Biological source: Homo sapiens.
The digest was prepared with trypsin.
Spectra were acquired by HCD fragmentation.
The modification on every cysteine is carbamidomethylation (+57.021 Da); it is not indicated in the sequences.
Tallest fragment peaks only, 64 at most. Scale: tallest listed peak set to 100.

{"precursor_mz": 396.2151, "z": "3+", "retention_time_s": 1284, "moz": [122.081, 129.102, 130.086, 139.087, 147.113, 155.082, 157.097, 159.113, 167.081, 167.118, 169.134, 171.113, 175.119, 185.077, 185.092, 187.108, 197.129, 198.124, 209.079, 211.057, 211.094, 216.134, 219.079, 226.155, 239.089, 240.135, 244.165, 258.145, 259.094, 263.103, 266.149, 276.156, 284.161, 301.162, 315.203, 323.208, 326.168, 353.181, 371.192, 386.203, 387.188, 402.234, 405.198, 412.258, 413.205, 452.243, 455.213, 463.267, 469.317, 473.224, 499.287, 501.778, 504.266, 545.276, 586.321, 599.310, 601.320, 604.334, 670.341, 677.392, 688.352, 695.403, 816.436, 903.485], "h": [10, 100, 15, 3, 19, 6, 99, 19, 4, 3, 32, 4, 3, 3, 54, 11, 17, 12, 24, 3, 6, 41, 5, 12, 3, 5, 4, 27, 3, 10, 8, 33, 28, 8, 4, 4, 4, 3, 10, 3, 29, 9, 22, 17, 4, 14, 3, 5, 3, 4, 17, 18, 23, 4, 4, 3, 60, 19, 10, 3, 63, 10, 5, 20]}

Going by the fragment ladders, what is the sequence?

The precursor, m/z 396.2151 with charge state 3+, has neutral mass 1185.623 Da.

y ions read from the C-terminal end; the starting point is water plus a proton (19.018):
y1 147.113: +128.095 = K
y2 276.156: +129.043 = E
y3 405.198: +129.042 = E
y4 504.266: +99.068 = V
y5 601.320: +97.054 = P
y6 688.352: +87.032 = S
y8 903.485: +215.133 = perhaps K + S (order unknown)
Last y ion to whole peptide (MH+): 283.15 = perhaps P + W (order unknown)

b series, read from the N-terminus, starting from a proton (1.007):
b2 185.092: +184.085 = perhaps P + S (order unknown)
b3 284.161: +99.069 = V
b4 371.192: +87.031 = S
b5 499.287: +128.095 = K
b6 586.321: +87.034 = S

Partial sequence: <gap 184.085>VSKSPVEEK.

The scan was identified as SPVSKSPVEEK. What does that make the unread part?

SP accounts for the 184.085 gap (calc. 184.085).
Whole peptide: calculated 1185.624 Da, measured 1185.623.

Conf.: 98%
Fragment ions: y1-H2O = 129.102, a2 = 157.097, y6 = 688.352, y5 = 601.320, b2 = 185.092, internal SK = 216.134, y2 = 276.156, internal PV-CO = 169.134, y3-H2O = 387.188, b3 = 284.161, y2-H2O = 258.145, y4 = 504.266, y3 = 405.198, y8 = 903.485, y1 = 147.113, internal VS-CO = 159.113, y9++ = 501.778, internal PVSK = 412.258, b5 = 499.287, internal PV = 197.129, y1-NH3 = 130.086, y8++ = 452.243, internal SK-H2O = 198.124, internal VS = 187.108, b4 = 371.192, y6-H2O = 670.341, internal VSKS = 402.234, y5++ = 301.162, b3-H2O = 266.149, internal SPVE = 413.205, internal VSK = 315.203, b6 = 586.321, b2-H2O = 167.081, internal PVE = 326.168, b4-H2O = 353.181, internal PVEE = 455.213, internal EE = 259.094